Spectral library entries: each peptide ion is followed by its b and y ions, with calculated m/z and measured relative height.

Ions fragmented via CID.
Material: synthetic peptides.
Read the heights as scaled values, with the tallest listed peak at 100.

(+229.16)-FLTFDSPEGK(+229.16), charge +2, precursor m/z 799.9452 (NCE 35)
(376.276) 5 y1, (377.239) 19 b1, (433.297) 21 y2, (490.323) 20 b2
(555.287) 1 y8²⁺, (562.340) 5 y3, (591.370) 16 b3, (659.393) 28 y4
(738.439) 8 b4, (746.425) 100 y5, (853.466) 100 b5, (861.452) 13 y6
(940.498) 16 b6, (1008.520) 13 y7, (1037.551) 1 b7, (1109.568) 17 y8
(1166.593) 12 b8, (1222.652) 15 y9, (1223.615) 11 b9

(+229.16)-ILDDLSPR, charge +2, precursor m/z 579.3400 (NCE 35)
(175.119) 2 y1, (272.172) 4 y2, (343.254) 6 b1, (359.204) 3 y3
(456.338) 4 b2, (472.288) 100 y4, (571.365) 35 b3, (587.315) 23 y5
(686.392) 95 b4, (702.342) 2 y6, (799.476) 4 b5, (815.426) 8 y7
(886.508) 11 b6, (983.561) 2 b7

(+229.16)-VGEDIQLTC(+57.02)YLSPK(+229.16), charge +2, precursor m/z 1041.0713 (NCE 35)
(329.239) 6 b1, (376.276) 20 y1, (386.260) 4 b2, (473.328) 99 y2
(515.303) 14 b3, (560.361) 40 y3, (630.330) 100 b4, (673.445) 14 y4
(743.414) 24 b5, (836.508) 16 y5, (871.472) 56 b6, (984.556) 43 b7
(996.539) 31 y6, (1085.604) 20 b8, (1097.586) 44 y7, (1210.670) 29 y8
(1245.635) 17 b9, (1338.729) 27 y9, (1408.698) 32 b10, (1451.813) 60 y10
(1521.782) 65 b11, (1566.840) 17 y11, (1608.814) 64 b12, (1695.882) 3 y12
(1705.867) 1 b13, (1752.904) 16 y13

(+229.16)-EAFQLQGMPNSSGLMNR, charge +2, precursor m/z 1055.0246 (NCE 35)
(359.213) 10 b1, (420.202) 3 y3, (430.250) 15 b2, (533.286) 2 y4
(577.318) 17 b3, (590.308) 3 y5, (677.340) 12 y6, (705.377) 55 b4
(764.372) 9 y7, (818.461) 27 b5, (840.403) 5 y15²⁺, (875.922) 2 y16²⁺
(878.415) 2 y8, (946.520) 44 b6, (975.468) 100 y9, (1003.541) 40 b7
(1106.508) 31 y10, (1134.582) 52 b8, (1163.530) 48 y11, (1231.634) 5 b9
(1291.588) 35 y12, (1345.677) 3 b10, (1404.672) 24 y13, (1432.709) 3 b11
(1519.741) 3 b12, (1532.731) 12 y14, (1576.763) 1 b13, (1679.799) 9 y15
(1689.847) 5 b14, (1750.836) 11 y16, (1820.887) 1 b15, (1934.930) 3 b16

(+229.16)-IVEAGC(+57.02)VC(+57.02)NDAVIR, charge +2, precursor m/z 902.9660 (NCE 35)
(288.203) 2 y2, (343.254) 39 b1, (424.208) 2 y7²⁺, (442.323) 26 b2
(458.309) 59 y4, (473.742) 18 y8²⁺, (571.365) 51 b3, (573.336) 12 y5
(582.268) 1 y10²⁺, (617.787) 11 y11²⁺, (642.402) 46 b4, (687.378) 8 y6
(699.424) 24 b5, (731.842) 4 y13²⁺, (847.409) 24 y7, (859.455) 100 b6
(946.477) 22 y8, (958.523) 31 b7, (1106.508) 14 y9, (1118.554) 20 b8
(1163.530) 52 y10, (1232.596) 4 b9, (1234.567) 65 y11, (1347.623) 47 b10
(1363.609) 35 y12, (1418.661) 8 b11, (1462.678) 62 y13, (1517.729) 13 b12
(1630.813) 13 b13

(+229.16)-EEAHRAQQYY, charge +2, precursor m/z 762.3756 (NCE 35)
(345.145) 4 y2, (359.213) 23 b1, (426.730) 10 b5²⁺, (462.248) 10 b6²⁺
(473.203) 2 y3, (488.255) 41 b2, (518.752) 2 y8²⁺, (526.278) 40 b7²⁺
(559.292) 23 b3, (583.273) 6 y9²⁺, (590.307) 100 b8²⁺, (601.262) 2 y4
(672.299) 65 y5, (696.351) 20 b4, (828.400) 16 y6, (852.453) 13 b5
(923.490) 7 b6, (965.459) 25 y7, (1036.496) 48 y8, (1051.548) 12 b7
(1165.538) 26 y9, (1179.607) 4 b8

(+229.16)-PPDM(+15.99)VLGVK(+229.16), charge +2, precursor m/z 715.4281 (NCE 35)
(376.276) 25 y1, (532.366) 12 y3, (539.303) 100 b3, (891.553) 50 y6

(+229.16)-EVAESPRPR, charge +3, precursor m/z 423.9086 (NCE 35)
(175.119) 8 y1, (263.166) 7 y4²⁺, (272.172) 7 y2, (306.682) 100 y5²⁺
(359.213) 8 b1, (371.204) 4 y6²⁺, (406.722) 9 y7²⁺, (456.257) 9 y8²⁺
(458.281) 10 b2, (499.777) 3 b7²⁺, (525.326) 3 y4, (529.318) 16 b3
(548.303) 8 b8²⁺, (612.358) 2 y5, (658.361) 37 b4, (745.393) 3 b5

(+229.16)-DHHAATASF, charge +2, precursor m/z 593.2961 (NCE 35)
(253.118) 16 y2, (324.155) 4 y3, (345.197) 45 b1, (345.680) 59 b4²⁺
(381.198) 71 b5²⁺, (425.203) 6 y4, (431.722) 55 b6²⁺, (467.241) 71 b7²⁺
(482.256) 33 b2, (496.240) 22 y5, (510.757) 100 b8²⁺, (567.277) 10 y6
(619.315) 37 b3, (690.352) 45 b4, (704.336) 14 y7, (761.389) 43 b5
(841.395) 25 y8, (862.437) 4 b6, (933.474) 4 b7

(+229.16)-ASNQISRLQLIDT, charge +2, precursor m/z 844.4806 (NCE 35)
(301.207) 1 b1, (493.783) 2 b7²⁺, (502.282) 1 b3, (614.354) 11 b9²⁺
(630.341) 3 b4, (670.896) 16 b10²⁺, (727.438) 23 b11²⁺, (743.425) 3 b5
(784.952) 100 b12²⁺, (830.457) 1 b6, (945.536) 2 y8, (986.558) 1 b7
(1058.620) 2 y9, (1099.642) 1 b8, (1227.701) 1 b9, (1387.754) 3 y12

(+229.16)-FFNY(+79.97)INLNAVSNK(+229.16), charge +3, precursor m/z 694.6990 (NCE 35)
(289.179) 2 y3²⁺, (338.713) 3 y4²⁺, (374.232) 4 y5²⁺, (376.276) 42 y1
(377.239) 12 b1, (431.253) 4 y6²⁺, (487.795) 4 y7²⁺, (490.319) 26 y2
(524.307) 7 b2, (544.817) 7 y8²⁺, (577.351) 78 y3, (601.359) 11 y9²⁺
(638.350) 52 b3, (676.419) 100 y4, (722.874) 6 y10²⁺, (747.456) 12 y5
(779.895) 8 y11²⁺, (853.429) 11 y12²⁺, (861.499) 11 y6, (881.380) 6 b4
(974.583) 2 y7, (994.464) 9 b5, (1088.626) 2 y8, (1108.507) 13 b6
(1201.710) 1 y9, (1221.591) 7 b7, (1335.634) 2 b8

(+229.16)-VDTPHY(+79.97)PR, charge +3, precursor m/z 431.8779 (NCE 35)
(175.119) 3 y1, (272.172) 19 y2, (326.634) 100 y4²⁺, (329.239) 3 b1
(375.160) 30 y5²⁺, (390.216) 20 b5²⁺, (425.684) 66 y6²⁺, (444.266) 77 b2
(511.731) 15 b6²⁺, (515.201) 22 y3, (545.313) 22 b3, (560.257) 2 b7²⁺
(642.366) 2 b4, (652.260) 17 y4, (749.313) 2 y5

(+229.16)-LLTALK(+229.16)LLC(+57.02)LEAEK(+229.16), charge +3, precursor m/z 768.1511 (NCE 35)
(343.254) 33 b1, (376.276) 43 y1, (456.338) 26 b2, (489.760) 4 y6²⁺
(505.318) 28 y2, (549.886) 81 b6²⁺, (557.386) 17 b3, (576.355) 59 y3
(606.428) 93 b7²⁺, (628.423) 19 b4, (662.970) 98 b8²⁺, (705.398) 56 y4
(741.507) 20 b5, (742.986) 65 b9²⁺, (781.473) 24 y9²⁺, (799.528) 44 b10²⁺
(818.482) 43 y5, (838.015) 30 y10²⁺, (864.049) 100 b11²⁺, (873.534) 31 y11²⁺
(899.567) 24 b12²⁺, (924.057) 80 y12²⁺, (964.089) 57 b13²⁺, (978.513) 67 y6
(980.599) 93 y13²⁺, (1091.597) 37 y7, (1098.765) 6 b6, (1204.681) 20 y8
(1211.849) 4 b7, (1324.933) 6 b8, (1598.048) 2 b10, (1727.091) 2 b11